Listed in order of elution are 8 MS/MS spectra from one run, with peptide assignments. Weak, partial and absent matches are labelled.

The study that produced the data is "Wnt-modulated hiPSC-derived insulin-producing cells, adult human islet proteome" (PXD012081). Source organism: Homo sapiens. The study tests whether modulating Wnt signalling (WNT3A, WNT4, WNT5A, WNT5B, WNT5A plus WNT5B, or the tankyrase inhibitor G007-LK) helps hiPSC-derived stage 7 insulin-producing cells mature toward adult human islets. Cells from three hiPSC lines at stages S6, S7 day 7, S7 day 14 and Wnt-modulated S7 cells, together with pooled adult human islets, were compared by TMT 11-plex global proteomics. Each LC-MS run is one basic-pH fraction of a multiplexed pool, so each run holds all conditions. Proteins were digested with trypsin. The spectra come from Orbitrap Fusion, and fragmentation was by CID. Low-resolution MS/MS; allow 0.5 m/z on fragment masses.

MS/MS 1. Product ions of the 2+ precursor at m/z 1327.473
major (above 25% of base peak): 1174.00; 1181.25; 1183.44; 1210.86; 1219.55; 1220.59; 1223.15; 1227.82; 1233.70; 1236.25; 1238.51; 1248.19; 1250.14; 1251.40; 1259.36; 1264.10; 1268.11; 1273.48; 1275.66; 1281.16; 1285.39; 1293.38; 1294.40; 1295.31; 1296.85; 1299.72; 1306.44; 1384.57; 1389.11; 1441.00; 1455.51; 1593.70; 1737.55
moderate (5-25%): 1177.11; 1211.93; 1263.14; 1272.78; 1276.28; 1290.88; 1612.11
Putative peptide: no peptide assigned

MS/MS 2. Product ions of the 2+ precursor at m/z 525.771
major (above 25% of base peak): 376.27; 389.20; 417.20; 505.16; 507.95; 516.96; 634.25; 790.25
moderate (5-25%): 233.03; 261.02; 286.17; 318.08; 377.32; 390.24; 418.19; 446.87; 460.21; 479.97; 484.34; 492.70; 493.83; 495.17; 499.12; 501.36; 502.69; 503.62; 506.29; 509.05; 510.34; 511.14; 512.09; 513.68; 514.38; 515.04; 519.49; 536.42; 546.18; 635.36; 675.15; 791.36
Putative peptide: no peptide assigned

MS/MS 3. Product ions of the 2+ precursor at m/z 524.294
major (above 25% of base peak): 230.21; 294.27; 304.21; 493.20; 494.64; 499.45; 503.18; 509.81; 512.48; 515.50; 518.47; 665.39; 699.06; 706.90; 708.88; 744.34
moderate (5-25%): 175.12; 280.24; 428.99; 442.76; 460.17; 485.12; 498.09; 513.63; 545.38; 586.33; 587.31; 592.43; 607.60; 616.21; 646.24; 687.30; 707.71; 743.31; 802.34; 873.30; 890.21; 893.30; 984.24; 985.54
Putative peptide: (tmt)-SGEIWAR 0.45; alternatively (tmt)-C(cam)LIAGER 0.15
Fragment annotation, taking the likeliest candidate: 175.12 (y1), 545.38 (y4), 503.18 (b3), 616.21 (b4), 802.34 (b5), 873.30 (b6), 485.12 (b3-H2O), 515.50 (precursor-H2O++)

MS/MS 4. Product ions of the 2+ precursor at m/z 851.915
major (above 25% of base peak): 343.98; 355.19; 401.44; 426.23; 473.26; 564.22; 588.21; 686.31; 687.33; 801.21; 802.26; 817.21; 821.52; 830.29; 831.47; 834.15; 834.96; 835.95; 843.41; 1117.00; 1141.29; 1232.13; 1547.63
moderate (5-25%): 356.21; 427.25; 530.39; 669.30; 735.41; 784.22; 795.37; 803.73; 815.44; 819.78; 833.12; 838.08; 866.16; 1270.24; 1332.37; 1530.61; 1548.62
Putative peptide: (ac)-AAAVAMETDDAGNRLR 0.80
Fragment annotation: 795.37 (y15++), 355.19 (b4), 426.23 (b5), 669.30 (y6-NH3 or b7-NH3), 686.31 (b7 or y6)

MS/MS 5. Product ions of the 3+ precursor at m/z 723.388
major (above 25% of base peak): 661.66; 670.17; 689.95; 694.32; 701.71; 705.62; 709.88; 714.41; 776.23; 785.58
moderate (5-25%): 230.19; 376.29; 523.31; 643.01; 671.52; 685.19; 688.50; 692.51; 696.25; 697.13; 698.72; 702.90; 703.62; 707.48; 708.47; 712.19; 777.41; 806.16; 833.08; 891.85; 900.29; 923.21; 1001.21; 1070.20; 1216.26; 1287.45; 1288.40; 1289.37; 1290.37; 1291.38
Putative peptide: unknown

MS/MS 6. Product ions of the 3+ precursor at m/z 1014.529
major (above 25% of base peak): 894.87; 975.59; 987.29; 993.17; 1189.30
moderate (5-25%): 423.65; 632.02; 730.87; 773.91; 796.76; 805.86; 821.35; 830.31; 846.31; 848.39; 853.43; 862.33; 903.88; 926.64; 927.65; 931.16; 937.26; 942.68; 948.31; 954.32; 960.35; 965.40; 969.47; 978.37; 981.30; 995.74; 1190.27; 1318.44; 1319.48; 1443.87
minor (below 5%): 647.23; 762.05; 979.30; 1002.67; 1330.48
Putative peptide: (tmt)-SGK(tmt)DGVMEM(ox)NSIEPAK(tmt)ETTTNV 0.65; alternatively (tmt)-SGK(tmt)DGVM(ox)EMNSIEPAK(tmt)ETTTNV 0.25
Fragment annotation, taking the likeliest candidate: 1318.44 (y10), 846.31 (b4), 423.65 (b4++), 805.86 (b11++), 862.33 (b12++), 926.64 (b13++), 647.23 (y6-NH3), 796.76 (b11-H2O++), 853.43 (b12-H2O++), 975.59 (b14++ or b21+++), 1189.30 (y9 or b16++), 1319.48 (y10 isotope)

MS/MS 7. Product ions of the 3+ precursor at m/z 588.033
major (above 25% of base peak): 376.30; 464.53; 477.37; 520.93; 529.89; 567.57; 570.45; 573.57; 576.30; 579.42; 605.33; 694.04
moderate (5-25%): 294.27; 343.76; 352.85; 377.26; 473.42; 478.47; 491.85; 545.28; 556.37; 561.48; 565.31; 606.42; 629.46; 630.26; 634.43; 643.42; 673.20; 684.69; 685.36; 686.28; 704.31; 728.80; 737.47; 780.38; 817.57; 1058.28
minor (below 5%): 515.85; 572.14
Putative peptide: (tmt)-NK(tmt)EDLRATK(tmt) 0.30
Fragment annotation: 376.30 (y1), 477.37 (y2), 704.31 (y4), 352.85 (y4++), 817.57 (y5), 473.42 (b4++), 529.89 (b5++), 643.42 (b7++), 694.04 (b8++), 343.76 (y4-H2O++), 520.93 (b5-H2O++), 634.43 (b7-H2O++), 685.36 (b8-NH3++ or b8-H2O++), 377.26 (y1 isotope), 478.47 (y2 isotope)

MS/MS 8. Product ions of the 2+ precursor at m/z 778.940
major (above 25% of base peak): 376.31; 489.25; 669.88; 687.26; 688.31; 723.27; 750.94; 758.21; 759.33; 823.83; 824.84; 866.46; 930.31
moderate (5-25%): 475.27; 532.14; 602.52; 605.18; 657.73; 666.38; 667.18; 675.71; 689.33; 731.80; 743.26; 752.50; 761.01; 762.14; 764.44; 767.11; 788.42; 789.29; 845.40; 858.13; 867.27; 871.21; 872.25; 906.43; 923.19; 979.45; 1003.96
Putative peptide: (tmt)-DFINFISDK(tmt) 0.40
Fragment annotation: 376.31 (y1), 605.18 (b3), 866.46 (b5), 979.45 (b6), 867.27 (b5 isotope)